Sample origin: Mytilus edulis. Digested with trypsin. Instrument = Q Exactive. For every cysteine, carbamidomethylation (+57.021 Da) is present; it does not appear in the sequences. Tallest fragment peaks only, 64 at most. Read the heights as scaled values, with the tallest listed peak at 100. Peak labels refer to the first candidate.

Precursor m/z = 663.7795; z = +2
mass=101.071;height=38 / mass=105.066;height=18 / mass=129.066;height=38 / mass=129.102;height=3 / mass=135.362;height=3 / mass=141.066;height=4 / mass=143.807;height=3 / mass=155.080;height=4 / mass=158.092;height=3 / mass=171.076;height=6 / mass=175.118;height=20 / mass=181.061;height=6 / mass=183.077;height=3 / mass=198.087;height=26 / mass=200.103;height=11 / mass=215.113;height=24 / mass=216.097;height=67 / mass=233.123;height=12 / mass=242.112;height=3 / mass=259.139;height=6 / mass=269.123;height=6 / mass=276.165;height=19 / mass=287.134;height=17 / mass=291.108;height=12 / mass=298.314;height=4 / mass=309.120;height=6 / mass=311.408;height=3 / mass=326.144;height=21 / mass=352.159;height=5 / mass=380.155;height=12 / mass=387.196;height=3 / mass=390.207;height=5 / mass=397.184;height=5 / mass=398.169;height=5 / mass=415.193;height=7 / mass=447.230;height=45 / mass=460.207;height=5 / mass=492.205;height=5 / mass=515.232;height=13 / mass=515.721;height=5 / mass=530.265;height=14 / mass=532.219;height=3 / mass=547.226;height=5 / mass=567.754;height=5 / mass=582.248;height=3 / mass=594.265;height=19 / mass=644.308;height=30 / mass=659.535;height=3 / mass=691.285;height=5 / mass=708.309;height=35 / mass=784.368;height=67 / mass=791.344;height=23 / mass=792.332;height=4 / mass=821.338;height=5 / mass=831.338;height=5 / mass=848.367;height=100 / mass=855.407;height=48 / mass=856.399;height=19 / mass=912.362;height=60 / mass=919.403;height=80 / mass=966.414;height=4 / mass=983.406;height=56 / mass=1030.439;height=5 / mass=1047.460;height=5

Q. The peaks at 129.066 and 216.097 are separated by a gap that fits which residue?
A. The residue mass of serine (S) is 87.032, which matches the gap of 87.031.

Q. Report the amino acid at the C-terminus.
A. R, arginine.

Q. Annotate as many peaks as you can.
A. 175.118 = y1, 276.165 = y2, 390.207 = y3, 447.230 = y4, 594.265 = y5, 708.309 = y6, 912.362 = y8, 983.406 = y9, 492.205 = y9 2+, 129.066 = b2, 216.097 = b3, 415.193 = b5, 158.092 = y1-NH3, 259.139 = y2-NH3, 530.265 = y5-CH4SO, 644.308 = y6-CH4SO, 691.285 = y6-NH3, 791.344 = y7-CH4SO, 848.367 = y8-CH4SO, 919.403 = y9-CH4SO, 460.207 = y9-CH4SO 2+, 1047.460 = y10-CH4SO, 547.226 = y10-H2O 2+, 198.087 = b3-H2O, 326.144 = b4-H2O, 397.184 = b5-H2O, 398.169 = b5-NH3, 101.071 = a2, 387.196 = a5, 200.103 = int(QA), 269.123 = int(ASQ-H2O), 287.134 = int(ASQ)

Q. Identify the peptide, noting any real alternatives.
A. GASQAGM[+15.9949]NM[+15.9949]GNTR
Chance of being right: 0.99